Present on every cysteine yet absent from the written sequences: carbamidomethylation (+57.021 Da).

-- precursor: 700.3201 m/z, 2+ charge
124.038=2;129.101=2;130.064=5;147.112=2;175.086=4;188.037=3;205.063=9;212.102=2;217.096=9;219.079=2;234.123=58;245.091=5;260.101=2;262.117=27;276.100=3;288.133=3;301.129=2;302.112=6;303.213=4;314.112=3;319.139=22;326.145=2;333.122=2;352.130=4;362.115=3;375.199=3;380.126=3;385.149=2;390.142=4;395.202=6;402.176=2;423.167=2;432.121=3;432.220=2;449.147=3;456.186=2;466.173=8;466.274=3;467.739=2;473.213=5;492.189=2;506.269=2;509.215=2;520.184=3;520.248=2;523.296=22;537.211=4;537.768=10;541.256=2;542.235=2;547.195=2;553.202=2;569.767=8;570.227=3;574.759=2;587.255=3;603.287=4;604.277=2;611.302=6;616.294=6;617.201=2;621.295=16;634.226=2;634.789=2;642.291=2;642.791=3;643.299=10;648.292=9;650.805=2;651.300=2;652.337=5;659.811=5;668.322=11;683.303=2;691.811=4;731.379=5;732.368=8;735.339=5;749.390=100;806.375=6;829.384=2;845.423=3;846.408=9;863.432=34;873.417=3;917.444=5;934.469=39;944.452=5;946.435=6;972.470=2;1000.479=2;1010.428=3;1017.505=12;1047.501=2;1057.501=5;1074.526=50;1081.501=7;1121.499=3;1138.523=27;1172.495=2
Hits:
1. NFGM[Oxidation]ANPEGYRK	secure, 99%
Mass error: -6.7 ppm | Cleavages seen: 11 of 11 | Protein match: Acetyl-coenzyme A carboxylase carboxyl transferase subunit alpha (accA, A5FNY7) | Protein positions: 127-138 | Protein's organism: Flavobacterium johnsoniae | Measured neutral mass: 1398.626 Da | Residues whose order the peaks leave open: none
Peak assignments: 147.112 [y(1)] | 303.213 [y(2)] | 466.274 [y(3)] | 523.296 [y(4)] | 652.337 [y(5)] | 749.390 [y(6)] | 375.199 [y(6)++] | 863.432 [y(7)] | 432.220 [y(7)++] | 934.469 [y(8)] | 467.739 [y(8)++] | 1081.501 [y(9)] | 541.256 [y(9)++] | 1138.523 [y(10)] | 569.767 [y(10)++] | 643.299 [y(11)++] | 262.117 [b(2)] | 319.139 [b(3)] | 466.173 [b(4)] | 537.211 [b(5)] | 129.101 [y(1)-H2O] | 506.269 [y(4)-NH3] | 731.379 [y(6)-H2O] | 732.368 [y(6)-NH3] | 845.423 [y(7)-H2O] | 846.408 [y(7)-NH3] | 917.444 [y(8)-NH3] | 1017.505 [y(9)-CH4SO] | 1074.526 [y(10)-CH4SO] | 1121.499 [y(10)-NH3] | 537.768 [y(10)-CH4SO++] | 611.302 [y(11)-CH4SO++] | 634.789 [y(11)-NH3++] | 245.091 [b(2)-NH3] | 301.129 [b(3)-H2O] | 302.112 [b(3)-NH3] | 402.176 [b(4)-CH4SO] | 449.147 [b(4)-NH3] | 473.213 [b(5)-CH4SO] | 520.184 [b(5)-NH3] | 587.255 [b(6)-CH4SO] | 634.226 [b(6)-NH3] | 234.123 [a(2)] | 509.215 [a(5)] | 668.322 [p-CH4SO++] | 691.811 [p-NH3++] | 205.063 [int(GM[Oxidation])] | 212.102 [int(NP)] | 219.079 [int(M[Oxidation]A)] | 276.100 [int(GM[Oxidation]A)] | 333.122 [int(M[Oxidation]AN)] | 352.130 [int(FGM[Oxidation])] | 390.142 [int(GM[Oxidation]AN)] | 423.167 [int(FGM[Oxidation]A)] | 603.287 [int(PEGYR)]

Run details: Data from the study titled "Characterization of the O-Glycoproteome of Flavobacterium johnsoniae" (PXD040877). organism=Flavobacterium johnsoniae UW101. Sample conditions: strain: UW101; material: soluble fraction; extract: SDS-PAGE gel bands, trypsin digest. Digestion of the proteins employed trypsin. The mass spectrometer used for acquisition was Orbitrap Fusion Lumos.